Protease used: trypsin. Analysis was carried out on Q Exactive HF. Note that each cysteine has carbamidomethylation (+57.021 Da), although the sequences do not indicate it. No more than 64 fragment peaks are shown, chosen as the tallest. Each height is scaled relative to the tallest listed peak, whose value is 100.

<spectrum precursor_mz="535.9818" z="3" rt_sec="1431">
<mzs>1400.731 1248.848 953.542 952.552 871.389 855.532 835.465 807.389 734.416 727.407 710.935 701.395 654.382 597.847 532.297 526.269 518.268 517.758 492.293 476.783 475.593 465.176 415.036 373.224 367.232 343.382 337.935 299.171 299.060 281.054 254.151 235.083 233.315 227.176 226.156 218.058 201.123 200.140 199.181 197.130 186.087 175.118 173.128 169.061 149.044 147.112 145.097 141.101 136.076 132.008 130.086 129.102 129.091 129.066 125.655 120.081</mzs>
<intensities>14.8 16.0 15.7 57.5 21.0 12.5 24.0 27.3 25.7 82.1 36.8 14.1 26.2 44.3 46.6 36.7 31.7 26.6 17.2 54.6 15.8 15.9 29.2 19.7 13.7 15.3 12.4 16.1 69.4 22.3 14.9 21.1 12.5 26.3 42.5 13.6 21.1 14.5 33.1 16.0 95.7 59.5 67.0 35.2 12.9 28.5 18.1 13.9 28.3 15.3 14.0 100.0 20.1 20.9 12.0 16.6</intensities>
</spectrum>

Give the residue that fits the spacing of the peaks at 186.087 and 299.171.
The difference is 113.084, which corresponds to leucine or isoleucine (L/I), residue mass 113.084.

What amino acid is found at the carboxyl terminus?
Arginine, i.e. R.

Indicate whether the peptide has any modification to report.
No modification to report.

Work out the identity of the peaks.
175.118 is y1 | 373.224 is y3 | 727.407 is y6 | 952.552 is y8 | 476.783 is y8^2+ | 597.847 is y10^2+ | 710.935 is y12^2+ | 186.087 is b2 | 299.171 is b3 | 654.382 is b6 | 532.297 is y9-H2O^2+ | 169.061 is b2-NH3 | 734.416 is b7-NH3

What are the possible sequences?
GQLLIEPKPKEPTR
Confidence in the match: 99%